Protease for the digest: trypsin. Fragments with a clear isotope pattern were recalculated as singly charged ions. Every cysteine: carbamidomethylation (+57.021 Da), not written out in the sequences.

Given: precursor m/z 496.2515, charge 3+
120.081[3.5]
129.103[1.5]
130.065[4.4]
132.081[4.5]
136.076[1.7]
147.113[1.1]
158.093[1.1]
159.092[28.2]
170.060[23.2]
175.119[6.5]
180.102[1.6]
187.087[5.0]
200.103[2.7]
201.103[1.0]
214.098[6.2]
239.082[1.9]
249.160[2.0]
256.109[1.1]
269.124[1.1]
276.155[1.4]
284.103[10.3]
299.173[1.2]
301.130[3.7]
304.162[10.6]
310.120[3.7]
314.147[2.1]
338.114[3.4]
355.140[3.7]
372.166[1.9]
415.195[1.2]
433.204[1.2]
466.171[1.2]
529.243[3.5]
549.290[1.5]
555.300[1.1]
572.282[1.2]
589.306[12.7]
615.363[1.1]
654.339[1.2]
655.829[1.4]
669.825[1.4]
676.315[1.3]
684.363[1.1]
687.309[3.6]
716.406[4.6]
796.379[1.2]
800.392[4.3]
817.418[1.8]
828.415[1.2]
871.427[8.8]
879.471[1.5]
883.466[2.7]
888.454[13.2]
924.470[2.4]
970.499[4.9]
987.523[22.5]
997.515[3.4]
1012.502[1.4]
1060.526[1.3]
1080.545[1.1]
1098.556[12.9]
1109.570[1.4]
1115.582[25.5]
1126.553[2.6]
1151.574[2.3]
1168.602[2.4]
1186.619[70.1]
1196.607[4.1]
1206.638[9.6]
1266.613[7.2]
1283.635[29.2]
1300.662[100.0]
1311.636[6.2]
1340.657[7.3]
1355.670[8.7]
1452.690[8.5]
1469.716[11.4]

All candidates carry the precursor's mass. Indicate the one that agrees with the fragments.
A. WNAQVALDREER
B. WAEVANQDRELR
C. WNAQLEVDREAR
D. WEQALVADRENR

Option A. The b and y ions that match come to 12 for A, 2 for B, 7 for C and 2 for D.

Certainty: near certain, 99%
Fragment annotation:
- y1-NH3, 158.093
- Imm-W, 159.092
- y1, 175.119
- int. AQ, 200.103
- b2-NH3, 284.103
- int. AQV, 299.173
- b2, 301.130
- y2, 304.162
- int. NAQ, 314.147
- b3-NH3, 355.140
- b3, 372.166
- y3-H2O, 415.195
- y3, 433.204
- y9-H2O++, 549.290
- y4-NH3, 572.282
- y4, 589.306
- y5-NH3, 687.309
- y6-NH3, 800.392
- y6, 817.418
- y7-NH3, 871.427
- y7, 888.454
- y8-NH3, 970.499
- y8, 987.523
- y9-NH3, 1098.556
- y9, 1115.582
- y10-H2O, 1168.602
- y10, 1186.619
- y11-NH3, 1283.635
- y11, 1300.662